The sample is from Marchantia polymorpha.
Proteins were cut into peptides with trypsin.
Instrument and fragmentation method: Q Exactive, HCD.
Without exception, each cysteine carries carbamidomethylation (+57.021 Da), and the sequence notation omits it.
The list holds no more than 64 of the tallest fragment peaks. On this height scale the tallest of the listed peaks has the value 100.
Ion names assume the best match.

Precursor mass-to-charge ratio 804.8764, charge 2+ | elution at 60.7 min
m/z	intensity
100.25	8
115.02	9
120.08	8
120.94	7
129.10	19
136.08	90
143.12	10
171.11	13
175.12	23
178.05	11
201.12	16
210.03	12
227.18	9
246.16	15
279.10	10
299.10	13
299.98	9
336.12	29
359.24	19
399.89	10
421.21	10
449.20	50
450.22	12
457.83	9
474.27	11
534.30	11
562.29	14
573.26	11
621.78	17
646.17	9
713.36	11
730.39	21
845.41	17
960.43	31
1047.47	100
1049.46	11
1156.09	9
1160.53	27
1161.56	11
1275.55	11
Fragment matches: 175.12: y1 +R; 246.16: y2 +A; 359.24: y3 +I; 474.27: y4 +D; 730.39: y6 +QQ; 845.41: y7 +D; 960.43: y8 +D; 1047.47: y9 +S; 171.11: b2 +LG; 449.20: b4 +YD; 562.29: b5 +I; 713.36: y6-NH3; 143.12: a2; 421.21: a4; 201.12: internal-IS; 279.10: internal-YD; 336.12: internal-GYD; 136.08: imm Y
Best candidate: LGYDISDDQQDIAR
P(correct): 99%
Elemental formula: C67H105N19O27
Mass error: -2.8 ppm
Intensity explained: 66%
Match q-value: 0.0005
Precursor neutral mass: 1607.738 Da
Termini: one end was not made by the enzyme
Order not shown by the fragments: L1-G2, Y3-D4